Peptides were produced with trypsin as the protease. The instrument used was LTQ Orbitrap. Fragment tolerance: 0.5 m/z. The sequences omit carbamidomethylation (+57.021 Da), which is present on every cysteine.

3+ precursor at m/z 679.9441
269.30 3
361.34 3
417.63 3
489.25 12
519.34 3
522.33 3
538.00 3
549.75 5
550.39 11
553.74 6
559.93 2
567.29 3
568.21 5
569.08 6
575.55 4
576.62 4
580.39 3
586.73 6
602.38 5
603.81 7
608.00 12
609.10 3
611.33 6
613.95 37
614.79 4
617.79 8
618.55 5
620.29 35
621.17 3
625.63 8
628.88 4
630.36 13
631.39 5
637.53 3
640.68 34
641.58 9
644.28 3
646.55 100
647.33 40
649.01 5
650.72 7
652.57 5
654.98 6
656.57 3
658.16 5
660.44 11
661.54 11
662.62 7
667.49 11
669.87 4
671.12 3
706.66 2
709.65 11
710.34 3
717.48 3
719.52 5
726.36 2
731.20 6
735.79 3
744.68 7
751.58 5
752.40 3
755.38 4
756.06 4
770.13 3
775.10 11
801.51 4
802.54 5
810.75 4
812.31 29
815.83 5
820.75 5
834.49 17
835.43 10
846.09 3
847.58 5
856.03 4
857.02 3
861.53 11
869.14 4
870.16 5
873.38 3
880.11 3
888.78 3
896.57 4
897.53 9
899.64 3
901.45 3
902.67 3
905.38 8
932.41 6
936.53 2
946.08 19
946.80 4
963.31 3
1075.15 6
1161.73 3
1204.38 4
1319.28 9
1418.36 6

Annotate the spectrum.
y3+ 361.34, y4+ 489.25, y5+ 620.29, y7+ 834.49, y10++ 603.81, y11++ 661.54, y14++ 815.83, b5+ 550.39, b10+ 1204.38, b11+ 1319.28, b11++ 660.44, b12+ 1418.36, b12++ 709.65, b13++ 775.10, y15++ or b16-H3PO4++ 897.53, b8+ or b16++ 946.08, y5+ 13C 621.17, y7+ 13C 835.43

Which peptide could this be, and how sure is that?
LMYAAS[Phospho]DNEEDVMQDVK
Match confidence: near certain